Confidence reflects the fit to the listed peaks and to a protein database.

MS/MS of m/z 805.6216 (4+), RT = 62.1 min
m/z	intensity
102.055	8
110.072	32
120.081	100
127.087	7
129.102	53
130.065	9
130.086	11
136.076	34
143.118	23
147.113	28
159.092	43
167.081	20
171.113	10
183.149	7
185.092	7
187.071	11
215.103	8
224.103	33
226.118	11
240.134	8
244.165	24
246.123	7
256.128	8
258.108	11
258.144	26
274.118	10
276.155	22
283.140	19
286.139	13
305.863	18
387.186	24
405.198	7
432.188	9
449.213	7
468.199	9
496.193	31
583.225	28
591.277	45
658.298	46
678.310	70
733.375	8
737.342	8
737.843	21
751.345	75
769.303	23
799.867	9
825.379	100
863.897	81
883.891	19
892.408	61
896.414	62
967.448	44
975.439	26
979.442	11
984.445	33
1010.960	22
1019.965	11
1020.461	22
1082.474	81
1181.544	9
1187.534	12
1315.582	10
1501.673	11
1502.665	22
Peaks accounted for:
ion	m/z
y1 +K	147.113
y2 +E	276.155
y3 +E	405.198
y4 +W	591.277
y5 +S	678.310
y6 +F	825.379
y7 +A	896.414
y8 +A	967.448
y9 +D	1082.474
y10 +V	1181.544
b4	496.193
b5 +S	583.225
b6 +W	769.303
b8 +PI	979.442
b10 +AH	1187.534
b11 +Q	1315.582
b11 2+	658.298
b12 +W	1501.673
b12 2+	751.345
b13 2+ +P	799.867
b14 2+ +Q	863.897
b15 2+ +G	892.408
b17 2+ +PS	984.445
b18 2+ +A	1019.965
y1-H2O	129.102
y1-NH3	130.086
y2-H2O	258.144
y3-H2O	387.186
b15-NH3 2+	883.891
b17-H2O 2+	975.439
b18-H2O 2+	1010.960
a4	468.199
int AV-CO	143.118
int PS-H2O	167.081
int AV	171.113
int PS	185.092
int DA	187.071
int VD	215.103
int PQ	226.118
int SW-CO	246.123
int PSA	256.128
int DAA	258.108
int SW	274.118
int PQG	283.140
int AVD	286.139
int PIAHQW	733.375
imm(E)	102.055
imm(H)	110.072
imm(F)	120.081
imm(W)	159.092
b18 2+ 13C	1020.461
Possible sequences:
1) DGWHSWPIAHQWPQGPSAVDAAFSWEEK | 99%
PTMs: none; Chemical formula: C150H199N39O42; Monoisotopic mass: 3218.4635 Da; Precursor mass error: -1.9 ppm; Share of listed intensity explained: 88%; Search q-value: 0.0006; From protein: Hemopexin (HPX, P02790); Position in protein: 290-317

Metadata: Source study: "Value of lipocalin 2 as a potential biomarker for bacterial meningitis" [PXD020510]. Derived from Homo sapiens. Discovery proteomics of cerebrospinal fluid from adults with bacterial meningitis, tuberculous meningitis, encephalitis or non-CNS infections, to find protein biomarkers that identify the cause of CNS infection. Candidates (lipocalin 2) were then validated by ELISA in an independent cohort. Conditions of this sample: material: cerebrospinal fluid. Proteins were subjected to digestion with trypsin. Instrument: Q Exactive HF.